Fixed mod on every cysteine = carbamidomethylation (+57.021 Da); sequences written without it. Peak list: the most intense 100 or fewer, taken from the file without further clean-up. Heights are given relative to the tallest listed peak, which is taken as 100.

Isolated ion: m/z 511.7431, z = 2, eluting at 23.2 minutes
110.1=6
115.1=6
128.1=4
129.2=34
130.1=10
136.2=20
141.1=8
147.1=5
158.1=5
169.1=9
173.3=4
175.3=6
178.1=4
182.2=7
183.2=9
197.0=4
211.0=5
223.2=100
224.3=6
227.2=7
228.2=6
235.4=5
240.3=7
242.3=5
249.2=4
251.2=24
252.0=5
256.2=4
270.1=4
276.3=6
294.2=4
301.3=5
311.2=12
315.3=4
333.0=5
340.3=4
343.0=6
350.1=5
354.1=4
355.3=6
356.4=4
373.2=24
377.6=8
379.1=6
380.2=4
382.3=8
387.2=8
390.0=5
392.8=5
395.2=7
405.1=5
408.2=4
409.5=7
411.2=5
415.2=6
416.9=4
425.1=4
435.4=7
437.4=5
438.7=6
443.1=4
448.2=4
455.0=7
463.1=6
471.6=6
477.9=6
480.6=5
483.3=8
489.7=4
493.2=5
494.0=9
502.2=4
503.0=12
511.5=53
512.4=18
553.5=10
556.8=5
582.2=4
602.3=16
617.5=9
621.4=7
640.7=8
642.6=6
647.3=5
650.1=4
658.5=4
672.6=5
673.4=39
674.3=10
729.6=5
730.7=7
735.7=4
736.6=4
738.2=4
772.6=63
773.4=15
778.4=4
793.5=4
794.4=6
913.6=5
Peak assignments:
147.1,y1 +K
373.2,y3 +PE
602.3,y5 +ND
673.4,y6 +A
772.6,y7 +V
251.2,b2 +SY
350.1,b3 +V
129.2,y1-H2O
355.3,y3-H2O
223.2,a2
503.0,parent-H2O++
136.2,Y immonium
674.3,y6 M+1
773.4,y7 M+1
ID: SYVANDPEK
Confidence: 99%
Molecular formula: C44H67N11O17 | Calculated monoisotopic mass: 1021.4716 Da | Bonds covered: 5 of 8 | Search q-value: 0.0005 | Observed mass: 1021.472 Da | Order not fixed by the main ion series: S1-Y2, N5-D6, P7-E8

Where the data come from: Protein cleavage by trypsin. MS/MS fragmentation: HCD. MS2 resolution: low (0.5 m/z tolerance).